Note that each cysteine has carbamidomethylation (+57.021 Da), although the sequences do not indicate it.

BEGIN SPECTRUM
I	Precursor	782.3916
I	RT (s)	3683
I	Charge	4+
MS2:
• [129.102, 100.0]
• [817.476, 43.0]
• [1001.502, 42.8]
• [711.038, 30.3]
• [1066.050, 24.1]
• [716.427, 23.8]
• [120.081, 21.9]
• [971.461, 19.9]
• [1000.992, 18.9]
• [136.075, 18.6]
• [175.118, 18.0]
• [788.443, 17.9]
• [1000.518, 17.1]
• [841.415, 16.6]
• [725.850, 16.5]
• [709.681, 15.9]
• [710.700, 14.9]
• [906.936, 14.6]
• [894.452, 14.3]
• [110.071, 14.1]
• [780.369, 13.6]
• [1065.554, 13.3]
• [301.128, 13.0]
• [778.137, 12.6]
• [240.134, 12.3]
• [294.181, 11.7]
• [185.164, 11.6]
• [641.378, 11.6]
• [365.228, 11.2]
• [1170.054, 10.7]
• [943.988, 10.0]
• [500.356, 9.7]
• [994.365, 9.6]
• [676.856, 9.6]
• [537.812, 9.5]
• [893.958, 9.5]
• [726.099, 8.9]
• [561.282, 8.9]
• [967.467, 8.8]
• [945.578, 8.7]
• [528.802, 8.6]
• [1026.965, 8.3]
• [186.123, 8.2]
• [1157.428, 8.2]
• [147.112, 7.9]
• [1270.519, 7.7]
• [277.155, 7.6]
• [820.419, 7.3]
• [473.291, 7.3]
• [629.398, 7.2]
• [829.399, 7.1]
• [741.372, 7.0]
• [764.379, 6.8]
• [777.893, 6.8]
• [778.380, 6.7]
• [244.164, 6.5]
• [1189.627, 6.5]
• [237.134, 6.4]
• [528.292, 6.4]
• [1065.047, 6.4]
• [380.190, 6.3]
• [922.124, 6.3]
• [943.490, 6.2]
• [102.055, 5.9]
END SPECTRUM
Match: KVHYLFPDGKEMAEEYDEKTSELLVR (99%)
Matched intensity: 51%
Bonds covered: 18 of 25
Protein: Protein DPCD (DPCD, Q9BVM2)
Residues: 25-50
Precursor neutral mass: 3125.537 Da
Order taken from the database: K1-H3, P7-D8, G9-K10, A13-E14, L23-V25
Peak identities:
mz,ion
817.476,y(7)+
716.427,y(6)+
120.081,immonium F
971.461,y(16)++
136.075,immonium Y
175.118,y(1)+
788.443,b(6)+
1000.518,b(8)+
841.415,y(14)++
709.681,y(18)+++
906.936,y(15)++
110.071,immonium H
780.369,y(20)+++
301.128,internal HY
778.137,prec-NH3++++
641.378,b(5)+
365.228,b(3)+
1170.054,y(20)++
500.356,y(4)+
676.856,y(11)++
537.812,y(9)++
561.282,y(14)+++
945.578,y(8)+
528.802,y(9)-H2O++
1026.965,b(17)++
186.123,internal GK
277.155,internal YL
473.291,y(8)++
629.398,y(5)+
829.399,y(21)+++
741.372,y(12)++
777.893,prec-H2O++++
1189.627,y(10)+
237.134,internal VH
528.292,b(4)+
102.055,immonium E

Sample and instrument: Sample origin: Homo sapiens. Conditions of this sample: material: ejaculated spermatozoa. Enzymatic digestion was performed using trypsin. Method used for fragmentation: HCD.